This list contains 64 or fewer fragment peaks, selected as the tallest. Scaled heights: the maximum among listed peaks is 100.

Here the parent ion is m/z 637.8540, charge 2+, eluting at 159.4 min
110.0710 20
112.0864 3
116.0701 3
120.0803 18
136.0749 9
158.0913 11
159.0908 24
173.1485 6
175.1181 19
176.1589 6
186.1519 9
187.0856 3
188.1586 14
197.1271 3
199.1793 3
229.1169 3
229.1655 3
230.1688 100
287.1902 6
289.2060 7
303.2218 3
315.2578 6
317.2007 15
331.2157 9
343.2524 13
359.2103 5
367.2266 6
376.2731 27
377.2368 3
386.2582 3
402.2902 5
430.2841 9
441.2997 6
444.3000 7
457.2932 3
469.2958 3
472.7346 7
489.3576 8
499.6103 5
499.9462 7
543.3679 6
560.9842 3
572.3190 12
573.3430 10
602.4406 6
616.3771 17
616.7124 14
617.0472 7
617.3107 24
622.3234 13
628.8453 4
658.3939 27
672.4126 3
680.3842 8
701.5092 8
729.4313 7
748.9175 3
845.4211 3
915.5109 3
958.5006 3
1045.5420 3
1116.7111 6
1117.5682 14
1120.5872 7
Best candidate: (+229.16)-SLLDAWQGR
Match confidence: confident
Formula: C54[13C]4H92N15[15N]O16; Calculated mass: 1273.6982 Da
Fragment matches:
| m/z | ion |
|---|---|
| 112.09 | imm(R-NH3) |
| 158.09 | y1-NH3 |
| 159.09 | imm(W) |
| 175.12 | y1 |
| 230.17 | whole tag |
| 289.21 | a1 |
| 317.20 | b1 |
| 402.29 | a2 |
| 430.28 | b2 |
| 543.37 | b3 |
| 617.31 | y5 |
| 628.85 | precursor-H2O++ |
| 658.39 | b4 |
| 729.43 | b5 |
| 845.42 | y7 |
| 915.51 | b6 |
| 958.50 | y8 |

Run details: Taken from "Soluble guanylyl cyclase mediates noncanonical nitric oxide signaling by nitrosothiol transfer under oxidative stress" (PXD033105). Organisms in this study: Mus musculus and Rattus norvegicus. Peptides were generated by digestion with trypsin. Data were collected on Q Exactive HF.